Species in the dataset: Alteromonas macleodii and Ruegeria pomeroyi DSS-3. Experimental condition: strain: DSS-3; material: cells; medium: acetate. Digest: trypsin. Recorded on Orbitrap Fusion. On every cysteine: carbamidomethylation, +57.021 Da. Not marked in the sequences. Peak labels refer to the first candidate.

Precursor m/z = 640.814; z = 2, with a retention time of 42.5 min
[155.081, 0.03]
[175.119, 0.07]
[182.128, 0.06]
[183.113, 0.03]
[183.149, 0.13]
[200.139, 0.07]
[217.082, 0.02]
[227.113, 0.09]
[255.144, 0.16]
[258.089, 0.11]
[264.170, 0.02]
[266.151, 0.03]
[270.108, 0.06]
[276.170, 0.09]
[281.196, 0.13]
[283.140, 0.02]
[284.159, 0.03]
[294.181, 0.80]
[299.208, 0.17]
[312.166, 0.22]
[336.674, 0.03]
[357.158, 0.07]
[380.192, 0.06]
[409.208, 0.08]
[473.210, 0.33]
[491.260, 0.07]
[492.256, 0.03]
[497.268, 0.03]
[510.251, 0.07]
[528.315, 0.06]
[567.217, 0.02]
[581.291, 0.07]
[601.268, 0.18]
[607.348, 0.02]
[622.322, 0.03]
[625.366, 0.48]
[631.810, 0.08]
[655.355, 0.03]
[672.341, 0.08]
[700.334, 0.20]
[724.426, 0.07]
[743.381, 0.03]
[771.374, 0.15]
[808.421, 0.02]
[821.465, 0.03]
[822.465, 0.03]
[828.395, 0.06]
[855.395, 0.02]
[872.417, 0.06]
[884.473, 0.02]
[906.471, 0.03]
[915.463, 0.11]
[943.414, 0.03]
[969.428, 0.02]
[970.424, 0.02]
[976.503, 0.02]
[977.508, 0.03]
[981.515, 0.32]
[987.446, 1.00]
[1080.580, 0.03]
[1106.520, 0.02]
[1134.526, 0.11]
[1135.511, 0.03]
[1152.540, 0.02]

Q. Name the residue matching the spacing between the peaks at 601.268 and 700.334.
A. Peak-to-peak difference 99.066; matches valine (V), residue mass 99.068.

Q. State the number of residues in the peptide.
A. Residue count: 11.

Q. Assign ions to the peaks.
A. b9 at 987.446 | y2 at 294.181 | b4 at 473.210 | b6 at 700.334 | b5 at 601.268 | b7 at 771.374 | b10 at 1134.526 | b2-NH3 at 227.113 | y2-H2O at 276.170 | a6 at 672.341 | y3 at 409.208 | precursor-H2O^2 at 631.810 | y5 at 581.291 | y4 at 510.251 | b8 at 872.417 | a7 at 743.381 | b9-NH3 at 970.424 | b8-NH3 at 855.395 | int(TD) at 217.082 | b9-H2O at 969.428 | y7 at 808.421 | a10 at 1106.520

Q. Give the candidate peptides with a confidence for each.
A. SRNDQVATDFK
Certainty: 0.99
Apparently also in the isolation window: KAVPCVPPGQVK, charge 2, m/z 640.36; its peaks: b2 at 200.139 | b3 at 299.208 | y5 at 528.315 | y6 at 625.366 | b6 at 655.355 | y9 at 981.515 | y10 at 1080.580